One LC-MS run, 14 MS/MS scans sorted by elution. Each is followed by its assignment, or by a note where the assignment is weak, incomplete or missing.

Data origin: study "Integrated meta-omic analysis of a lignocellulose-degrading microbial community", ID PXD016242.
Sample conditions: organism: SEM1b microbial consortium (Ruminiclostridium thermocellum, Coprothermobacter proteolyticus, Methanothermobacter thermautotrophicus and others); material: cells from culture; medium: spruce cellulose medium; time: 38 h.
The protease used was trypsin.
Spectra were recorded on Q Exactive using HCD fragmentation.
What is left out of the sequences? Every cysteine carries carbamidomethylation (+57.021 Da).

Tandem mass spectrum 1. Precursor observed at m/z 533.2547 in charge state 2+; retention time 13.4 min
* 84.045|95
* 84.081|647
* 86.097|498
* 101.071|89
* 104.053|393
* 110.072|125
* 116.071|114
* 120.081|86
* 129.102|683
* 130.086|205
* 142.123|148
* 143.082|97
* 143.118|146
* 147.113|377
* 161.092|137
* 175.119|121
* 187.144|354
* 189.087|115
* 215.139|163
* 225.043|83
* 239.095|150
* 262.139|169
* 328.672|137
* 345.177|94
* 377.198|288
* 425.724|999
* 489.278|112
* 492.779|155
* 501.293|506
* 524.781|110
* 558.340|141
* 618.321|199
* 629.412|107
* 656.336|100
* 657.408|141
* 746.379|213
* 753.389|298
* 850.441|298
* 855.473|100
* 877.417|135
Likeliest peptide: STMQELNSR
ID confidence: highly likely, 90%
Matched intensity: 23%; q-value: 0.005
Identified fragments:
m/z 84.045: imm. E-H2O
m/z 86.097: imm. L/I
m/z 101.071: imm. Q
m/z 104.053: imm. M
m/z 161.092: a2
m/z 175.119: y1
m/z 189.087: b2
m/z 489.278: y4
m/z 618.321: y5
m/z 746.379: y6
m/z 877.417: y7

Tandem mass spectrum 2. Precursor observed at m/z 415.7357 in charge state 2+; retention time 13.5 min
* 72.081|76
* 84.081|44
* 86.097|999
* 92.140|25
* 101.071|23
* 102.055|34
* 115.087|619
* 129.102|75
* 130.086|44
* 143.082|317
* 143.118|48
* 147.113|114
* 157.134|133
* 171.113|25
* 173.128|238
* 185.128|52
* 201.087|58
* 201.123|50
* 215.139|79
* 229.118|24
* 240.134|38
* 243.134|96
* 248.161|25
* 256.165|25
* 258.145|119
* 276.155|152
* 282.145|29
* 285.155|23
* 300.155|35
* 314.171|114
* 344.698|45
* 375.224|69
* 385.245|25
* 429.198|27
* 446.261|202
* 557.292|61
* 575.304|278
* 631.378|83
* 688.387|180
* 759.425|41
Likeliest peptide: AAIEAVEK
ID confidence: almost certain, 99%
Matched intensity: 90%; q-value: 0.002
Identified fragments:
m/z 72.081: imm. V
m/z 84.081: imm. K-NH3
m/z 86.097: imm. L/I
m/z 102.055: imm. E
m/z 115.087: a2
m/z 129.102: y1-H2O
m/z 130.086: y1-NH3
m/z 143.082: b2
m/z 143.118: AV-CO internal
m/z 147.113: y1
m/z 157.134: AI-CO internal
m/z 171.113: AV internal
m/z 185.128: AI internal
m/z 201.087: EA internal
m/z 201.123: VE-CO internal
m/z 215.139: IE-CO internal
m/z 229.118: VE internal
m/z 243.134: IE internal
m/z 256.165: b3
m/z 258.145: y2-H2O
m/z 276.155: y2
m/z 282.145: EAV-H2O internal
m/z 300.155: EAV internal
m/z 314.171: AIE internal
m/z 344.698: y6(2+)
m/z 375.224: y3
m/z 429.198: EAVE internal
m/z 446.261: y4
m/z 557.292: y5-H2O
m/z 575.304: y5
m/z 688.387: y6
m/z 759.425: y7

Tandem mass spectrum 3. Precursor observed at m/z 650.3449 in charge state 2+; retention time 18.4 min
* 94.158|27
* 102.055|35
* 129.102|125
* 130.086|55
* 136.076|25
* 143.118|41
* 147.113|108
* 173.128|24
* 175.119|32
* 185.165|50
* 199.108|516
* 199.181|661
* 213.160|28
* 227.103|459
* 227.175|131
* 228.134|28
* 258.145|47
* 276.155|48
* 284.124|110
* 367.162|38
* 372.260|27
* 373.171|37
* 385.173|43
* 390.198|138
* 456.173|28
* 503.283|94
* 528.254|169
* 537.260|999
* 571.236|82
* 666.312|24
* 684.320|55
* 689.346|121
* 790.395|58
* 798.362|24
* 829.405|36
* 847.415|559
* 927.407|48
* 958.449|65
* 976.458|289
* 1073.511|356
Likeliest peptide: unidentified

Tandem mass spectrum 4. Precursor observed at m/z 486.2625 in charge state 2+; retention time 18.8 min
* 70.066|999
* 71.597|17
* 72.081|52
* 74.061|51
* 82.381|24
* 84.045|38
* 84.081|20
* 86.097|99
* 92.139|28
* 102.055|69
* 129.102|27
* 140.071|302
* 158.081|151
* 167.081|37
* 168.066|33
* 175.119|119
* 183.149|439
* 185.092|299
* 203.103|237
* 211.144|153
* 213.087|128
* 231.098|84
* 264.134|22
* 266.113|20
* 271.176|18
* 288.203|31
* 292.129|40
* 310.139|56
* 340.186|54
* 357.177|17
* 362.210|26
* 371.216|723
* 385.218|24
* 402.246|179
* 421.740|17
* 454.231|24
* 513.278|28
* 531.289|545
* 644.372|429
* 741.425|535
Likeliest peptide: TEPLNELR
ID confidence: about even, 50%
Identified fragments:
m/z 70.066: imm. P
m/z 74.061: a1
m/z 84.045: imm. E-H2O
m/z 86.097: imm. L/I
m/z 102.055: imm. E
m/z 175.119: y1
m/z 183.149: PL-CO internal
m/z 203.103: a2
m/z 211.144: PL internal
m/z 213.087: b2-H2O
m/z 231.098: b2
m/z 271.176: y2-NH3
m/z 288.203: y2
m/z 310.139: b3-H2O
m/z 340.186: EPL internal
m/z 357.177: LNE internal
m/z 362.210: y6-H2O(2+)
m/z 371.216: y6(2+)
m/z 454.231: EPLN internal
m/z 513.278: y4-H2O
m/z 531.289: y4
m/z 644.372: y5
m/z 741.425: y6

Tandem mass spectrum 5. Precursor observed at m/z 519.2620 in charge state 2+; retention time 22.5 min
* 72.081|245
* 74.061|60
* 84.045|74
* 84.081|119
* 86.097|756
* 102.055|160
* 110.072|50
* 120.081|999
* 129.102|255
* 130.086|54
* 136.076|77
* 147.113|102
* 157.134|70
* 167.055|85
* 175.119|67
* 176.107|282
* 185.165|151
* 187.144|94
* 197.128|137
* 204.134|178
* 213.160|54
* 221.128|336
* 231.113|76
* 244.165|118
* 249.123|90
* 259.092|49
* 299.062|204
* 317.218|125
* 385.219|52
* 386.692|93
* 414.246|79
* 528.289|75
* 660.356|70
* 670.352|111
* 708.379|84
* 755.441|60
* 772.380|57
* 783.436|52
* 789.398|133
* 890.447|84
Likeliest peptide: FTEEVDGIK
ID confidence: highly likely, 90%
Matched intensity: 65%; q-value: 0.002
Identified fragments:
m/z 72.081: imm. V
m/z 74.061: imm. T
m/z 84.045: imm. E-H2O
m/z 84.081: imm. K-NH3
m/z 86.097: imm. L/I
m/z 102.055: imm. E
m/z 120.081: imm. F
m/z 129.102: y1-H2O
m/z 130.086: y1-NH3
m/z 147.113: y1
m/z 221.128: a2
m/z 231.113: b2-H2O
m/z 249.123: b2
m/z 259.092: EE internal
m/z 317.218: y3
m/z 386.692: y7-NH3(2+)
m/z 660.356: y6
m/z 772.380: y7-NH3
m/z 789.398: y7
m/z 890.447: y8

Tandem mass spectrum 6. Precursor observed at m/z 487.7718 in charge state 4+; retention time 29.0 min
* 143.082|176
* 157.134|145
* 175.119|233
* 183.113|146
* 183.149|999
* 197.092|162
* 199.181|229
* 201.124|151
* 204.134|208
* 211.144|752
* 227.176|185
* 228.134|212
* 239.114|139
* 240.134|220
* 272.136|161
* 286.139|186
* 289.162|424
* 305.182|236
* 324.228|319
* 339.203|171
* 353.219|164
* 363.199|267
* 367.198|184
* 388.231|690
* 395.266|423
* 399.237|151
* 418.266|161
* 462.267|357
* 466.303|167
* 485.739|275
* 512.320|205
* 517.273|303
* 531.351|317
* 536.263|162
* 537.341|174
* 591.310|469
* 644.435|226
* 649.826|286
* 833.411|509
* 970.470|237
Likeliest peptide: no peptide assigned

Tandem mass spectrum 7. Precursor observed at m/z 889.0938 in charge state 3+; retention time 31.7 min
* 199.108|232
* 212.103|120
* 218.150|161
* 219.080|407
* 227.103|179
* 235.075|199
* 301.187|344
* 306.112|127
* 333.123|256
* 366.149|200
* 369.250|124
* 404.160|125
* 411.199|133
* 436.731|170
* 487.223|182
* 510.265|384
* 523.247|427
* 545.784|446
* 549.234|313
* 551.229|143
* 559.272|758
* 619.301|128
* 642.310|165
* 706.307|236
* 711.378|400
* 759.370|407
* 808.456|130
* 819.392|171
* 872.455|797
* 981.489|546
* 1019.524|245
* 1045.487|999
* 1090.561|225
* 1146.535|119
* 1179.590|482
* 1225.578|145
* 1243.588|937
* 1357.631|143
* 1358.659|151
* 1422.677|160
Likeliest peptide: no peptide assigned

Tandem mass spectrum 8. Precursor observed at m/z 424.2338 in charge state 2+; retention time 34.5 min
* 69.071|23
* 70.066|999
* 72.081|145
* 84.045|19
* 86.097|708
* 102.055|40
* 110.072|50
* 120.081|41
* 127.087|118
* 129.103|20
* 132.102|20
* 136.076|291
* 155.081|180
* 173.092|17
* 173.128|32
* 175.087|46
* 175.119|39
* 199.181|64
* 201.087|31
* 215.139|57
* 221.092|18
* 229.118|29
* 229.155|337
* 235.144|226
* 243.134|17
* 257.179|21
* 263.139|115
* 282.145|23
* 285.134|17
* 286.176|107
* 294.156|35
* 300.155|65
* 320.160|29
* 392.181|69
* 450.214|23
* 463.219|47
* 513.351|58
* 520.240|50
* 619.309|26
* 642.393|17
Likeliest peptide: unassigned

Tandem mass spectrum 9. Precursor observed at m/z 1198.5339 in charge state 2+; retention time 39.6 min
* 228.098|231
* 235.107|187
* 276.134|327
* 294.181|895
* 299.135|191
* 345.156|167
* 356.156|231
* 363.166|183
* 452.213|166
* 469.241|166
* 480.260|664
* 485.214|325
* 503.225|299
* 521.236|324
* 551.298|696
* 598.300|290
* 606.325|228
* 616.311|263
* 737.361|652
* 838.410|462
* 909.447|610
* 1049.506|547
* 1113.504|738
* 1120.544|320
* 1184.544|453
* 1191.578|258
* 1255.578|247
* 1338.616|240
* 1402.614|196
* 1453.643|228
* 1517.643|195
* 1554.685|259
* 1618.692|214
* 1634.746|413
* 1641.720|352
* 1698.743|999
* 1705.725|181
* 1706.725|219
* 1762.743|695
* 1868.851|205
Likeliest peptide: unassigned

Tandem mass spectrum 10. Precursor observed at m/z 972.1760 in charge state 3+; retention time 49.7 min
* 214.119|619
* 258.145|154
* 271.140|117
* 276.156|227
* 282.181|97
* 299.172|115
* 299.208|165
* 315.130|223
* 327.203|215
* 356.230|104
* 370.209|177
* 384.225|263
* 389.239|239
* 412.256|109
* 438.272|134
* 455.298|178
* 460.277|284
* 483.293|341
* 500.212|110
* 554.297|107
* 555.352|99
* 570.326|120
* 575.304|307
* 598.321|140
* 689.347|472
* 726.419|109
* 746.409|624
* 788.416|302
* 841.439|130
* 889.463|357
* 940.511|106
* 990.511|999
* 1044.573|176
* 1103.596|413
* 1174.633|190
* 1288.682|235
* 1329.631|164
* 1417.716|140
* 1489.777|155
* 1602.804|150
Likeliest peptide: no peptide assigned

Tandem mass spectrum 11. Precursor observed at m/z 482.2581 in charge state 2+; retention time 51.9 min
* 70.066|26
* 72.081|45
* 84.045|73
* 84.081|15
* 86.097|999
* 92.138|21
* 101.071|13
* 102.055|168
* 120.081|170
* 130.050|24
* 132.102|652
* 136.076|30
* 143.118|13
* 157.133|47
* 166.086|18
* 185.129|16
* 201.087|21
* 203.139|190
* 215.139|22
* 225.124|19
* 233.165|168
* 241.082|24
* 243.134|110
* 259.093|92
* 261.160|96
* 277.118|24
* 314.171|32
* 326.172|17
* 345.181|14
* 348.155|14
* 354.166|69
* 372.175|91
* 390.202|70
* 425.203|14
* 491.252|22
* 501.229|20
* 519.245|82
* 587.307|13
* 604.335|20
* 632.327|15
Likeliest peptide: none found

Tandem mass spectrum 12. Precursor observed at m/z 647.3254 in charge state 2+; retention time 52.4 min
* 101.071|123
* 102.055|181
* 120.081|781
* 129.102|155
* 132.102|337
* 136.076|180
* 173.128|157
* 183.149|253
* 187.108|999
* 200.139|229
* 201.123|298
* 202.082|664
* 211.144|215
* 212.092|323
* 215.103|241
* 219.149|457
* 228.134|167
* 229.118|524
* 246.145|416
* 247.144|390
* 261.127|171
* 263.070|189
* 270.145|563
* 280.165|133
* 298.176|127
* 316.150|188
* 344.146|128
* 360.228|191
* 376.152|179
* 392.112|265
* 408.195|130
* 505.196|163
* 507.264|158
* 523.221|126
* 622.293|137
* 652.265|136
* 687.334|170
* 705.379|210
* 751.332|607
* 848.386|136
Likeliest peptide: unidentified

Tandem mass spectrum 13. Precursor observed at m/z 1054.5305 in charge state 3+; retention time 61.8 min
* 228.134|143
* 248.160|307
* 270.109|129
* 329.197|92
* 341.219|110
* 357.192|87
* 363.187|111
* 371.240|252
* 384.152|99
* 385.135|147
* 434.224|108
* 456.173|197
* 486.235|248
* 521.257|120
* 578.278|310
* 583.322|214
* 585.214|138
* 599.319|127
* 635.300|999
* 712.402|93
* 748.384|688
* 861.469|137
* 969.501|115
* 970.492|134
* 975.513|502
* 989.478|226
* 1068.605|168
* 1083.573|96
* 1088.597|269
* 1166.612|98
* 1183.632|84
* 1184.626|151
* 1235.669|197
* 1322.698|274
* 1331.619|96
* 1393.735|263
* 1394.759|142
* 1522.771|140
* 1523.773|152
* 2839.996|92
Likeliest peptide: not identified

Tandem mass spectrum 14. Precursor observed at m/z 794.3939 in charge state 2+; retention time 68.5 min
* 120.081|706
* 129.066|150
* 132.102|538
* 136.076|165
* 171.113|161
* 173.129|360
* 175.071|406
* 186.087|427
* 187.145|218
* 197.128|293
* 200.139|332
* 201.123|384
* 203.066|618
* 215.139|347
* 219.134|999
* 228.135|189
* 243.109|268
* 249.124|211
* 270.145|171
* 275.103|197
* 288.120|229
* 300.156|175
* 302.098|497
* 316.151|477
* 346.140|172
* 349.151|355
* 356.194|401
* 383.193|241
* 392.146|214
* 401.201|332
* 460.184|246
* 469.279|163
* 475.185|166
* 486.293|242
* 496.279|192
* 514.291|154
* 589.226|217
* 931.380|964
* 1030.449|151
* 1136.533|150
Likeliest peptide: not identified